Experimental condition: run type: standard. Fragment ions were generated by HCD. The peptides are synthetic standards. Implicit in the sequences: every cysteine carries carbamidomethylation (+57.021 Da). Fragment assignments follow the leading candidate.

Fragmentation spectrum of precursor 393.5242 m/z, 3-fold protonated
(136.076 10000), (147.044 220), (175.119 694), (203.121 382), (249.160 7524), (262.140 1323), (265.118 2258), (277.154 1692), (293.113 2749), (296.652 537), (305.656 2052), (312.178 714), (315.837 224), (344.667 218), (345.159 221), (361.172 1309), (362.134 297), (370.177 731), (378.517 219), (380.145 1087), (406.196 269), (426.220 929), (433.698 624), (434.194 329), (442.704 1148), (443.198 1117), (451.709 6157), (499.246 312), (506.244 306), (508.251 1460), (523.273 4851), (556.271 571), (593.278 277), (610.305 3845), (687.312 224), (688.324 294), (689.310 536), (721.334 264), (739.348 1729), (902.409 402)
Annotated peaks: 175.12 y1 +R; 312.18 y2 +H; 426.22 y3 +N; 523.27 y4 +P; 262.14 y4++; 610.31 y5 +S; 305.66 y5++; 739.35 y6 +E; 370.18 y6++; 902.41 y7 +Y; 451.71 y7++; 508.25 y8++ +I; 277.15 b2 +YI; 506.24 y4-NH3; 593.28 y5-NH3; 296.65 y5-H2O++; 721.33 y6-H2O; 361.17 y6-H2O++; 442.70 y7-H2O++; 443.20 y7-NH3++; 499.25 y8-H2O++; 249.16 a2; 265.12 internal YE-CO; 293.11 internal YE; 362.13 internal YES-H2O; 380.15 internal YES; 406.20 internal IYE; 136.08 imm(Y)
Best match: YIYESPNHR (confident)
Modifications: none
Monoisotopic mass: 1177.5516 Da
Share of listed intensity explained: 93%
Measured neutral mass: 1177.551 Da